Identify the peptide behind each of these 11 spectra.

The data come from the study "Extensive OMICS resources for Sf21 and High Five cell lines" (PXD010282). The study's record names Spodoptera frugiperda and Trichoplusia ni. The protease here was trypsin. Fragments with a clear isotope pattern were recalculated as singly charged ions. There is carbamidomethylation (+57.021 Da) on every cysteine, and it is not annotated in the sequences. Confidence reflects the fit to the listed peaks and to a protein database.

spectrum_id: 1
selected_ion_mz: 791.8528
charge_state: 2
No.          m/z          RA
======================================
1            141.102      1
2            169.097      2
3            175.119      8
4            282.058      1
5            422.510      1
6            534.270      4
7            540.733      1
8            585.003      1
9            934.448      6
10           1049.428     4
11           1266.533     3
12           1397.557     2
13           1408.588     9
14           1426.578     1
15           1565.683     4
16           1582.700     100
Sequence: APMYADERDLMDR
P(correct): 0.90
Alternatives: nothing close
Fragment matches: 141.102 a2; 169.097 b2; 175.119 y1; 534.270 y4; 934.448 y7; 1049.428 b9; 1266.533 y10-NH3; 1408.588 b12; 1582.700 p

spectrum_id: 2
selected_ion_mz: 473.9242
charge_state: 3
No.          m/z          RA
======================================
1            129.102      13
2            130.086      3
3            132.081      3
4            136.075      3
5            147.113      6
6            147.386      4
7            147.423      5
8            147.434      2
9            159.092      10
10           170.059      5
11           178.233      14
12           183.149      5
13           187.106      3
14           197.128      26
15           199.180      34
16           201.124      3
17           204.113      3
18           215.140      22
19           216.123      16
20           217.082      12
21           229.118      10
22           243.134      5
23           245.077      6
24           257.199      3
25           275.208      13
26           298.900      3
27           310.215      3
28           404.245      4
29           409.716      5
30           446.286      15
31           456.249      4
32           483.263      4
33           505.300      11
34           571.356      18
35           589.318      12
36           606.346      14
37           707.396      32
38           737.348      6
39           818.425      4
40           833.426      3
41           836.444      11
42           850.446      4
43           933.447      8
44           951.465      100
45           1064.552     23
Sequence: ELLIDETTTEKK
P(correct): 0.99
Alternatives: nothing close
Fragment matches: 129.102 y1-H2O; 130.086 y1-NH3; 147.113 y1; 201.124 int. ID-CO; 215.140 a2; 217.082 int. DE-CO; 229.118 int. ID; 243.134 b2; 245.077 int. DE; 257.199 y2-H2O; 275.208 y2; 404.245 y3; 409.716 y7-H2O^2; 505.300 y4; 589.318 y10^2; 606.346 y5; 707.396 y6; 818.425 y7-H2O; 836.444 y7; 933.447 y8-H2O; 951.465 y8; 1064.552 y9

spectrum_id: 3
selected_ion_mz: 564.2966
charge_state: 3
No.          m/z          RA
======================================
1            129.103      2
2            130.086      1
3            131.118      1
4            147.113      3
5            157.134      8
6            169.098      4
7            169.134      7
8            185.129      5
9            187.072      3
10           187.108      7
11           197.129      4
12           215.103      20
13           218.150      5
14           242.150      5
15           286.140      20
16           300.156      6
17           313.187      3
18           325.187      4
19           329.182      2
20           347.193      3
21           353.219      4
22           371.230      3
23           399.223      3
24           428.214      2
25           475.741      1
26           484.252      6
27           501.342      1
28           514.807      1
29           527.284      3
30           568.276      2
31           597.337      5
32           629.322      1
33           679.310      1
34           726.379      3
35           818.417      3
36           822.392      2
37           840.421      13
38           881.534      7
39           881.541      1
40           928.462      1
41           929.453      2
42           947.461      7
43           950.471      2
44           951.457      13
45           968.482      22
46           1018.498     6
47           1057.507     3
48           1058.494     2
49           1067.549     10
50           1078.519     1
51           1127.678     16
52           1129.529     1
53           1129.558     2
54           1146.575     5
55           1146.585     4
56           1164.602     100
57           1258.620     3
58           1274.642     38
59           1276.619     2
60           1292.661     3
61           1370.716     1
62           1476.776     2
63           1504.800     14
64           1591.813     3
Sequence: VDALQPVQNELHEAK
P(correct): 0.99
Alternatives: nothing close
Fragment matches: 129.103 y1-H2O; 130.086 y1-NH3; 147.113 y1; 157.134 int. AL-CO; 169.134 int. PV-CO; 185.129 int. AL; 187.072 int. DA; 187.108 a2; 197.129 int. PV; 215.103 b2; 218.150 y2; 242.150 int. LQ; 286.140 b3; 300.156 int. DAL; 313.187 int. ALQ; 325.187 int. QPV; 329.182 y3-H2O; 347.193 y3; 371.230 a4; 399.223 b4; 428.214 int. DALQ; 475.741 y8-H2O^2; 484.252 y4; 527.284 b5; 568.276 int. PVQNE; 597.337 y5; 726.379 y6; 840.421 y7; 950.471 y8-H2O; 951.457 y8-NH3; 968.482 y8; 1067.549 y9; 1146.585 y10-H2O; 1164.602 y10; 1274.642 y11-H2O; 1292.661 y11; 1476.776 y13; 1591.813 y14

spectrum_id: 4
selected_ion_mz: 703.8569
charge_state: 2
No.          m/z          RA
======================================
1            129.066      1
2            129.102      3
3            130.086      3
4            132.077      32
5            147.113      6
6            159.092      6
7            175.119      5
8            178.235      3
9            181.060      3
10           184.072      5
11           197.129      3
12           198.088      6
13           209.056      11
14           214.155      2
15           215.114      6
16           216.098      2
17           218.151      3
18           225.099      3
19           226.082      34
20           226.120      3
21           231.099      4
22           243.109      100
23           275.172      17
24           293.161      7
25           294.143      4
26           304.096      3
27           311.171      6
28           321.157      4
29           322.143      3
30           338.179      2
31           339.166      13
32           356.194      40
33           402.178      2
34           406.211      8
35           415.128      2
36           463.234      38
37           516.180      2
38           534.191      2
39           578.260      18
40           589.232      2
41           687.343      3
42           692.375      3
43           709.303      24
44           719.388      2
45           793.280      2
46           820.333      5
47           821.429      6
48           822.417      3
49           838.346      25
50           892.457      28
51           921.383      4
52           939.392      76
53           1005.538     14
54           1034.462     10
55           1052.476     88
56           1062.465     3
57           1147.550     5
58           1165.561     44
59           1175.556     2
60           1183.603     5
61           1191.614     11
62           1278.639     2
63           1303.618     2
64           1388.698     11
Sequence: QSWLAEQEIFR
P(correct): 0.90
Alternatives: nothing close
Fragment matches: 159.092 Imm-W; 175.119 y1; 198.088 b2-H2O; 216.098 b2; 338.179 y5-NH3^2; 402.178 b3; 692.375 y5; 892.457 y7; 1005.538 y8; 1191.614 y9

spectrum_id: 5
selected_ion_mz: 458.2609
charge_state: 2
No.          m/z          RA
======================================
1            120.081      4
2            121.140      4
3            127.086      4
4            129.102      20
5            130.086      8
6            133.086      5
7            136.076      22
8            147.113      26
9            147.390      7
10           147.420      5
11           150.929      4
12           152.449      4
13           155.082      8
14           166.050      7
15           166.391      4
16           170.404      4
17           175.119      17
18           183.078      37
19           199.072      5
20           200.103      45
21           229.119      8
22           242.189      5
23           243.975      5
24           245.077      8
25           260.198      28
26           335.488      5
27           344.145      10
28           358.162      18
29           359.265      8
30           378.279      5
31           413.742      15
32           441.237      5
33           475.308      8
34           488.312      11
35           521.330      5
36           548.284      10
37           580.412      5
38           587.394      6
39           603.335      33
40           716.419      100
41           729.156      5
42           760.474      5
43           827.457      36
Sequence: AQLDEVLK
P(correct): 0.99
Alternatives: nothing close
Fragment matches: 129.102 y1-H2O; 130.086 y1-NH3; 147.113 y1; 183.078 b2-NH3; 200.103 b2; 229.119 int. LD; 242.189 y2-H2O; 245.077 int. DE; 260.198 y2; 344.145 int. DEV; 358.162 int. LDE; 359.265 y3; 413.742 y7-H2O^2; 488.312 y4; 603.335 y5; 716.419 y6; 827.457 y7-NH3

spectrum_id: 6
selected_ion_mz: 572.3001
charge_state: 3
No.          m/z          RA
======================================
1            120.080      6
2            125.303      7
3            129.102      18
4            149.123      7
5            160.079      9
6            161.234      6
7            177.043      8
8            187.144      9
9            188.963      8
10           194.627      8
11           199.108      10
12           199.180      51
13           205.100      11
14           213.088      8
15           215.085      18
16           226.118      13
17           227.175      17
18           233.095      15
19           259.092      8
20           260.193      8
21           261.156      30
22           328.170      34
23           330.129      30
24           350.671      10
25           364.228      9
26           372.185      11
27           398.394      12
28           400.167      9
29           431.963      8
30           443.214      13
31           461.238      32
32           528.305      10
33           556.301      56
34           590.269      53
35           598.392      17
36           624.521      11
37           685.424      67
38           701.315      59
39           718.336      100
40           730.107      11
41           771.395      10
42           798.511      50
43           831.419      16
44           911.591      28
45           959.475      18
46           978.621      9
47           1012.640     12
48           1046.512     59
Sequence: IIEEAISGALQEAENK
P(correct): 0.99
Alternatives: nothing close
Fragment matches: 129.102 y1-H2O; 199.180 a2; 227.175 b2; 259.092 int. EE; 261.156 y2; 330.129 int. EEA; 350.671 y6-H2O^2; 372.185 y3-H2O; 443.214 y8-NH3^2; 461.238 y4; 528.305 a5; 556.301 b5; 590.269 y5; 701.315 y6-NH3; 718.336 y6; 831.419 y7; 959.475 y9; 1046.512 y10

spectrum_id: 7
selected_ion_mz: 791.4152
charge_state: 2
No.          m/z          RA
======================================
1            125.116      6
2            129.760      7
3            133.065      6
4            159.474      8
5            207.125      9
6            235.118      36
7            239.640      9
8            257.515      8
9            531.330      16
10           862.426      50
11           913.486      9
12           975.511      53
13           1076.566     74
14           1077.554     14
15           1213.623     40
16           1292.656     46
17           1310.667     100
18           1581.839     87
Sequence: TGLPHTISEDSVAVR
P(correct): 0.90
Alternatives: nothing close
Fragment matches: 207.125 int. PH-CO; 235.118 int. PH; 531.330 y5; 862.426 y8; 975.511 y9; 1076.566 y10; 1213.623 y11; 1292.656 y12-H2O; 1310.667 y12

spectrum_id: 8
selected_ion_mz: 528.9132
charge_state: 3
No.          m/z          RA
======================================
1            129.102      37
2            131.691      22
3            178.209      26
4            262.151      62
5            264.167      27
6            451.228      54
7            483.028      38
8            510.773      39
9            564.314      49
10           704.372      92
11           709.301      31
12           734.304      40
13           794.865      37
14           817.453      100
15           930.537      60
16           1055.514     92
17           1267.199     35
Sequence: IHEAIASENENDSR
P(correct): 0.90
Alternatives: nothing close
Fragment matches: 262.151 y2; 451.228 b4; 564.314 b5; 704.372 b7-H2O; 734.304 y6

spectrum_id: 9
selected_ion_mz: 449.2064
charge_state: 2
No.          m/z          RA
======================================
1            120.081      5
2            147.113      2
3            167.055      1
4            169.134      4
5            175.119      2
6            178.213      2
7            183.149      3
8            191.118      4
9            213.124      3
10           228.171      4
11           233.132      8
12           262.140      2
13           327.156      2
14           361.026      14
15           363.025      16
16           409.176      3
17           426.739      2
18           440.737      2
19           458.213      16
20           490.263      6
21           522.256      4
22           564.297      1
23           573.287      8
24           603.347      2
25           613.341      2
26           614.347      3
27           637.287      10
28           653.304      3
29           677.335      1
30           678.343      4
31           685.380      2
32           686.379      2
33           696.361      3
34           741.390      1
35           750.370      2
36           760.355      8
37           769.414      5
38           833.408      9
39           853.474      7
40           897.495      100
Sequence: M[+15.9949]IDLM[+15.9949]DK
P(correct): 0.90
Alternatives: nothing close
Fragment matches: 147.113 y1; 233.132 a2; 262.140 y2; 409.176 y3; 522.256 y4; 573.287 y5-CH4SO; 637.287 y5; 750.370 y6

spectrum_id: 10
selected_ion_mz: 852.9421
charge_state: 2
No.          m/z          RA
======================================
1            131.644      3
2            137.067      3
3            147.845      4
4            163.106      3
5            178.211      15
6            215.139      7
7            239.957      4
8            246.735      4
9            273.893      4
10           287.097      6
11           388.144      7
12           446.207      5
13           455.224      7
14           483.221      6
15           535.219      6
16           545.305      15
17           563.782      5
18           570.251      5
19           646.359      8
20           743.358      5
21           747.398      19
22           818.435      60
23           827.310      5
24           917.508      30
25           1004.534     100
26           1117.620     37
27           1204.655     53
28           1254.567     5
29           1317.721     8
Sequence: GGGDTLSLSVATTPSVSR
P(correct): 0.99
Alternatives: nothing close
Fragment matches: 215.139 int. TL; 287.097 b4; 388.144 b5; 483.221 b6-H2O; 545.305 y5; 570.251 b7-H2O; 646.359 y6; 747.398 y7; 818.435 y8; 917.508 y9; 1004.534 y10; 1117.620 y11; 1204.655 y12; 1317.721 y13

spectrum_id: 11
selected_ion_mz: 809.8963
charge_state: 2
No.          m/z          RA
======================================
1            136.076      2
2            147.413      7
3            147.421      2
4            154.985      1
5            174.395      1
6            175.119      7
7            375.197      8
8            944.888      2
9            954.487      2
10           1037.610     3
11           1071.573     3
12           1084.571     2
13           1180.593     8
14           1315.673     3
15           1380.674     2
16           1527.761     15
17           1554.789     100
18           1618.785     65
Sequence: M[+15.9949]RDELVQQIDAER
P(correct): 0.90
Alternatives: nothing close
Fragment matches: 175.119 y1; 375.197 y3; 1071.573 y9; 1180.593 b10-CH4SO; 1315.673 y11; 1380.674 b12-CH4SO; 1618.785 p